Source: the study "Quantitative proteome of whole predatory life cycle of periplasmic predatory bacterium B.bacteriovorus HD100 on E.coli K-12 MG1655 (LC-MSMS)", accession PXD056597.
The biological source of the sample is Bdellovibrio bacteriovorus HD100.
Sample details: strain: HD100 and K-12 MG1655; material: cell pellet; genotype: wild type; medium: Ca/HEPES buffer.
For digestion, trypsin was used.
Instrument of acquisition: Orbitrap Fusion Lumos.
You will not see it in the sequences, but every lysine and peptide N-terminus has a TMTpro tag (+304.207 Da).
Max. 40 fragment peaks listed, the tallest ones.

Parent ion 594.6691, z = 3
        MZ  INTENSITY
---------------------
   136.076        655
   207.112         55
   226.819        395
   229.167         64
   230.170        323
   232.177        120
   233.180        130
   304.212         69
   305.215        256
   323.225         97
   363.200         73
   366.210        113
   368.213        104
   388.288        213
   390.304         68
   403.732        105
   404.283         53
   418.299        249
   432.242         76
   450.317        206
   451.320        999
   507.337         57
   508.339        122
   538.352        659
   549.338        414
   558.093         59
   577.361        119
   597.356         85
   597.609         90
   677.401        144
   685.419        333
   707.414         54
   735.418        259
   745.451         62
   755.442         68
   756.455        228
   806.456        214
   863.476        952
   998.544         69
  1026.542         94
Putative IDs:
  IMWAGYAFSK	near certain
Mods: only the fixed ones; Calculated mass: 1780.9831 Da; Bond coverage: 9 of 9; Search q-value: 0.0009; Neutral mass: 1780.985 Da; Order not shown by the fragments: none
Marked peaks:
451.320	y1
863.476	b5
538.352	y2
136.076	immonium Y
549.338	b2
685.419	y3
735.418	b3
305.215	intact tag
418.299	b1
756.455	y4
806.456	b4
1026.542	b6
998.544	a6
390.304	a1